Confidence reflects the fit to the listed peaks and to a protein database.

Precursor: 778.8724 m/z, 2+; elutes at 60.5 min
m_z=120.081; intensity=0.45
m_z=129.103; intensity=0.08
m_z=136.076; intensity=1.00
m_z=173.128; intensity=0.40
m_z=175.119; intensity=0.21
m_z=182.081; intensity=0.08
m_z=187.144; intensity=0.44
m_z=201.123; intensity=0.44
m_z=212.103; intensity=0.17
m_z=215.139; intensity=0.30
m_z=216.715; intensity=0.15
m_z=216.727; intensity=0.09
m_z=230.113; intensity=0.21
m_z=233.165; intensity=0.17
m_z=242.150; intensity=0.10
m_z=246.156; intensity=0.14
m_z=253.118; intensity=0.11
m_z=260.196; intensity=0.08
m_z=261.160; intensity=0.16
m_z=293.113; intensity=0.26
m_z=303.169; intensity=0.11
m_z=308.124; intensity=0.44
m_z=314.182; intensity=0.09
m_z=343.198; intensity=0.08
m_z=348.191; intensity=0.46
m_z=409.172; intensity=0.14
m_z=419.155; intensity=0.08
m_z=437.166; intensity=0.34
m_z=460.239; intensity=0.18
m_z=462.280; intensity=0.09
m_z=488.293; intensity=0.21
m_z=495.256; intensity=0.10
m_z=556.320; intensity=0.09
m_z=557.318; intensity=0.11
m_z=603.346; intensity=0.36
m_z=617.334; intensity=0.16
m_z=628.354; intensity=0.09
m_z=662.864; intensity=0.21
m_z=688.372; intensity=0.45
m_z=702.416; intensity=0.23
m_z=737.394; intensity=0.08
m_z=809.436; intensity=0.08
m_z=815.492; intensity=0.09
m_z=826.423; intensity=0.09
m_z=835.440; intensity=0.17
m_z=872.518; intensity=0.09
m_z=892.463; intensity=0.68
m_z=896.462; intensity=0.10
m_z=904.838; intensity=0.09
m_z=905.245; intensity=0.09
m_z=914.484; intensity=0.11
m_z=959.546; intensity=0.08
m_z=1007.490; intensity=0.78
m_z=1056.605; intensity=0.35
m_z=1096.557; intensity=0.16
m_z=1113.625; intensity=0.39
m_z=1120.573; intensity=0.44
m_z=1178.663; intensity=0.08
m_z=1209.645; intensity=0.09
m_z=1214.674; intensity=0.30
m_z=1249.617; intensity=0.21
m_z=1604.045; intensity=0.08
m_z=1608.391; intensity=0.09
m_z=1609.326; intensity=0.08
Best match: SGYELDGFAEK[GG]AR
Probability correct: 0.99
Modified residues: a diglycine remnant of ubiquitin on K11 | Chemical formula: C67H101N19O24 | Intensity explained: 45% | Cleavages seen: 10 of 12 | Organism: Phaffia rhodozyma | Observed mass: 1555.730 Da | Residues the ladder does not order: S1-Y3
Annotated peaks:
m_z=120.081; intensity=0.45; ion=immonium F
m_z=129.103; intensity=0.08; ion=none
m_z=136.076; intensity=1.00; ion=immonium Y
m_z=173.128; intensity=0.40; ion=none
m_z=175.119; intensity=0.21; ion=y_1
m_z=182.081; intensity=0.08; ion=none
m_z=187.144; intensity=0.44; ion=none
m_z=201.123; intensity=0.44; ion=none
m_z=212.103; intensity=0.17; ion=none
m_z=215.139; intensity=0.30; ion=none
m_z=216.715; intensity=0.15; ion=none
m_z=216.727; intensity=0.09; ion=none
m_z=230.113; intensity=0.21; ion=none
m_z=233.165; intensity=0.17; ion=none
m_z=242.150; intensity=0.10; ion=none
m_z=246.156; intensity=0.14; ion=y_2
m_z=253.118; intensity=0.11; ion=none
m_z=260.196; intensity=0.08; ion=none
m_z=261.160; intensity=0.16; ion=none
m_z=293.113; intensity=0.26; ion=int. YE
m_z=303.169; intensity=0.11; ion=none
m_z=308.124; intensity=0.44; ion=b_3
m_z=314.182; intensity=0.09; ion=int. K[GG]A
m_z=343.198; intensity=0.08; ion=none
m_z=348.191; intensity=0.46; ion=none
m_z=409.172; intensity=0.14; ion=a_4
m_z=419.155; intensity=0.08; ion=b_4-H2O
m_z=437.166; intensity=0.34; ion=b_4
m_z=460.239; intensity=0.18; ion=none
m_z=462.280; intensity=0.09; ion=none
m_z=488.293; intensity=0.21; ion=y_3
m_z=495.256; intensity=0.10; ion=none
m_z=556.320; intensity=0.09; ion=none
m_z=557.318; intensity=0.11; ion=none
m_z=603.346; intensity=0.36; ion=none
m_z=617.334; intensity=0.16; ion=y_4
m_z=628.354; intensity=0.09; ion=none
m_z=662.864; intensity=0.21; ion=none
m_z=688.372; intensity=0.45; ion=y_5
m_z=702.416; intensity=0.23; ion=none
m_z=737.394; intensity=0.08; ion=none
m_z=809.436; intensity=0.08; ion=none
m_z=815.492; intensity=0.09; ion=none
m_z=826.423; intensity=0.09; ion=none
m_z=835.440; intensity=0.17; ion=y_6
m_z=872.518; intensity=0.09; ion=none
m_z=892.463; intensity=0.68; ion=y_7
m_z=896.462; intensity=0.10; ion=none
m_z=904.838; intensity=0.09; ion=none
m_z=905.245; intensity=0.09; ion=none
m_z=914.484; intensity=0.11; ion=none
m_z=959.546; intensity=0.08; ion=none
m_z=1007.490; intensity=0.78; ion=y_8
m_z=1056.605; intensity=0.35; ion=none
m_z=1096.557; intensity=0.16; ion=none
m_z=1113.625; intensity=0.39; ion=none
m_z=1120.573; intensity=0.44; ion=y_9
m_z=1178.663; intensity=0.08; ion=none
m_z=1209.645; intensity=0.09; ion=none
m_z=1214.674; intensity=0.30; ion=none
m_z=1249.617; intensity=0.21; ion=y_10
m_z=1604.045; intensity=0.08; ion=none
m_z=1608.391; intensity=0.09; ion=none
m_z=1609.326; intensity=0.08; ion=none

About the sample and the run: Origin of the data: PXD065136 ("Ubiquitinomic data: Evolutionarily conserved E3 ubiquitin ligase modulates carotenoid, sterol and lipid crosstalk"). The sample was sourced from Phaffia rhodozyma. Sample conditions: strain: CBS 6938; genotype: wild type; material: cells; time: 12 h culture; extract: K-ε-GG ubiquitin remnant peptide enrichment. The peptides come from proteins digested with trypsin. Instrument = Q Exactive HF-X; fragmentation = HCD.